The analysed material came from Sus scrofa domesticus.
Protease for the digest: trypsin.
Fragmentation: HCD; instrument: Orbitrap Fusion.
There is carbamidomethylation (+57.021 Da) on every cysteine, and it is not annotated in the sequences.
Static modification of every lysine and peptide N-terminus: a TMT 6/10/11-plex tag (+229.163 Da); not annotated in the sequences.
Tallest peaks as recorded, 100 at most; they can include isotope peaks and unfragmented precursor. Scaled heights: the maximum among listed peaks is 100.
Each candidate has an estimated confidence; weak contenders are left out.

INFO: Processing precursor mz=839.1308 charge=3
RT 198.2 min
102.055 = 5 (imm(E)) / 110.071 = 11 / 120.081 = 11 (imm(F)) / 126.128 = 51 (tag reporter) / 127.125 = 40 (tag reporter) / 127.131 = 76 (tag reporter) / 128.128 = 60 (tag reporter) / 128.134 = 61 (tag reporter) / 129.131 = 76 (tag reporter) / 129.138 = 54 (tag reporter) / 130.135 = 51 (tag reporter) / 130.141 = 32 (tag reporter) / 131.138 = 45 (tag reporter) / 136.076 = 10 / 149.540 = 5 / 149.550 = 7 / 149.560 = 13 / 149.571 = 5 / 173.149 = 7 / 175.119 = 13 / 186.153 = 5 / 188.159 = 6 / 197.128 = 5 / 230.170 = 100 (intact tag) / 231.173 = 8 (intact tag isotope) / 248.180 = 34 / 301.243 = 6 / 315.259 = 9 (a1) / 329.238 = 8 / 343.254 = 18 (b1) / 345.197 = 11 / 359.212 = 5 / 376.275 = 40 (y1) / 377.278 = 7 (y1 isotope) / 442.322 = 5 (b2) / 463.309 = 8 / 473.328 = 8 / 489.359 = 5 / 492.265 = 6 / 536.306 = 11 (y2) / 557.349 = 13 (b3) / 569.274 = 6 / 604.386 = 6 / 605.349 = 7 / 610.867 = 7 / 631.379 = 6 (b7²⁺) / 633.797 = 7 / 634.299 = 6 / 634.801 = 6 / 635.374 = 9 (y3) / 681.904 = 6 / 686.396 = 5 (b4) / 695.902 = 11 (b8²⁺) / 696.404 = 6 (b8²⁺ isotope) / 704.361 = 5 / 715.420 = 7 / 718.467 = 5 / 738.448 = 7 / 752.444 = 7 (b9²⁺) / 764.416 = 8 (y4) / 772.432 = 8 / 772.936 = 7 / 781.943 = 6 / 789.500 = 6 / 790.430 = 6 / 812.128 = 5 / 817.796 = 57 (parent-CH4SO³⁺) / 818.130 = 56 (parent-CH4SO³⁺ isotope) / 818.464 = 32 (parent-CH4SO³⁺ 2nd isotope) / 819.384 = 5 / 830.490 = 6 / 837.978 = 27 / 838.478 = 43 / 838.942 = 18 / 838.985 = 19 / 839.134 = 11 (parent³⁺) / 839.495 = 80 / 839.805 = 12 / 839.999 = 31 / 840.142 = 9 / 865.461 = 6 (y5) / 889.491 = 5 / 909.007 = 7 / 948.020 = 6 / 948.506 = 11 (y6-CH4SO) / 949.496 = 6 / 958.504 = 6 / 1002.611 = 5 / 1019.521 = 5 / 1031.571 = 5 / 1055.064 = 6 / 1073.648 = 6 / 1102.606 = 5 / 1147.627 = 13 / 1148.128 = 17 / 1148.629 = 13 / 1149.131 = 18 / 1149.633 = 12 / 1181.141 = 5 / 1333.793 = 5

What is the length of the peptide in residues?
The peptide has 15 residues.

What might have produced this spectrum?
LVDEAFKELM(+15.99)TEVCK (confidence 99%)

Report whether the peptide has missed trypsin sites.
1 (after K7).